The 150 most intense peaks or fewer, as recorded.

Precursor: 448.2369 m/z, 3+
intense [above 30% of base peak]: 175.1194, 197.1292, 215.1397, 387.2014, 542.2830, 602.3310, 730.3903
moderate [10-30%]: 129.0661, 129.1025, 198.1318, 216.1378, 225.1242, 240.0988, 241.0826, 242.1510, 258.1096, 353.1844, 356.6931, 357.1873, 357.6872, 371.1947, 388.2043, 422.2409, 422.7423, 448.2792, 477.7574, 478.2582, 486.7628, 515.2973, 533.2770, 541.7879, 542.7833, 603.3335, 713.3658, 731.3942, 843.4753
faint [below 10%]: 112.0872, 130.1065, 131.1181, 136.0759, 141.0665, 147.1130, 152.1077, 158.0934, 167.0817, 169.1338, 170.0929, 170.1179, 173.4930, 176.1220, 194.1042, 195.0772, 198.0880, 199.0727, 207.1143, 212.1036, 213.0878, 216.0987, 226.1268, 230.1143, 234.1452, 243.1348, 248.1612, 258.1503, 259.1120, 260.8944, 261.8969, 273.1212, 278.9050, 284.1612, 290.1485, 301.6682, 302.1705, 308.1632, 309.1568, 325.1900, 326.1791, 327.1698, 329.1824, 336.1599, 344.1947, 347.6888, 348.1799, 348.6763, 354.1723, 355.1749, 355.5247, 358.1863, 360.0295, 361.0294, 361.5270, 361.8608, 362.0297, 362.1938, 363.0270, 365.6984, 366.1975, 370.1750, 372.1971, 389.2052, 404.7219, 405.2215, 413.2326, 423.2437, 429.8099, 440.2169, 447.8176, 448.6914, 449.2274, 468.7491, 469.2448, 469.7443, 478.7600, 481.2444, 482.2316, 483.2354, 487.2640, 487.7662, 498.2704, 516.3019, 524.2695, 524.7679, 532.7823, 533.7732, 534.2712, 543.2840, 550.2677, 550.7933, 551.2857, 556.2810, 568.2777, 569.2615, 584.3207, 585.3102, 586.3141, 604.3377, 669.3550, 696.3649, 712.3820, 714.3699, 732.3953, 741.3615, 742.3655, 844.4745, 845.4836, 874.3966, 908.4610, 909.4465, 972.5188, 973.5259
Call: EIQELQSKPDR (0.99)
Modified residues: none | Formula: C56H95N17O21 | Matched intensity: 70% | Bonds covered: 9 of 10 | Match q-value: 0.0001 | Source protein: Afadin (AFDN, P55196) | Residues: 1539-1549 | Species: Homo sapiens | Observed mass: 1341.689 Da
Peak labels:
112.0872,imm R-NH3
158.0934,y1-NH3
175.1194,y1
176.1220,y1 isotope
194.1042,y3²⁺
198.0880,int(QS-H2O)
213.0878,int(PD)
215.1397,a2
216.0987,int(QS)
216.1378,int(SK)
225.1242,b2-H2O
226.1268,b2-H2O isotope
230.1143,int(QE-CO)
240.0988,int(QE-H2O)
242.1510,int(IQ)
243.1348,b2
258.1096,int(QE)
258.1503,y4²⁺
259.1120,int(QE) isotope
273.1212,y2-NH3
290.1485,y2
301.6682,y5²⁺
302.1705,y5²⁺ isotope
329.1824,int(LQS)
344.1947,int(QSK)
353.1844,b3-H2O
354.1723,b3-NH3
355.1749,b3-NH3 isotope
356.6931,y6-H2O²⁺
357.1873,y6-NH3²⁺
357.6872,y6-NH3²⁺ isotope
358.1863,y6-NH3²⁺ 2nd isotope
365.6984,y6²⁺
366.1975,y6²⁺ isotope
370.1750,y3-NH3
371.1947,b3
372.1971,b3 isotope
387.2014,y3
388.2043,y3 isotope
389.2052,y3 2nd isotope
413.2326,y7-H2O²⁺
422.2409,y7²⁺
422.7423,y7²⁺ isotope
423.2437,y7²⁺ 2nd isotope
477.7574,y8-H2O²⁺
478.2582,y8-H2O²⁺ isotope
478.7600,y8-H2O²⁺ 2nd isotope
482.2316,b4-H2O
483.2354,b4-H2O isotope
486.7628,y8²⁺
487.2640,y8²⁺ isotope
487.7662,y8²⁺ 2nd isotope
498.2704,y4-NH3
515.2973,y4
516.3019,y4 isotope
541.7879,y9-H2O²⁺
542.2830,y9-NH3²⁺
542.7833,y9-NH3²⁺ isotope
543.2840,y9-NH3²⁺ 2nd isotope
550.7933,y9²⁺
584.3207,y5-H2O
602.3310,y5
603.3335,y5 isotope
604.3377,y5 2nd isotope
712.3820,y6-H2O
713.3658,y6-NH3
714.3699,y6-NH3 isotope
730.3903,y6
731.3942,y6 isotope
732.3953,y6 2nd isotope
843.4753,y7
844.4745,y7 isotope
845.4836,y7 2nd isotope
972.5188,y8
973.5259,y8 isotope

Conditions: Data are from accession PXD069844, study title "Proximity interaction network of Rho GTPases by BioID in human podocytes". Sample origin: Homo sapiens. Conditions of this sample: material: immortalized podocytes, streptavidin pulldown; treatment: BioID bait Rac1; genotype: wild type. Protease for the digest: trypsin. What were the spectra measured on? Orbitrap Fusion.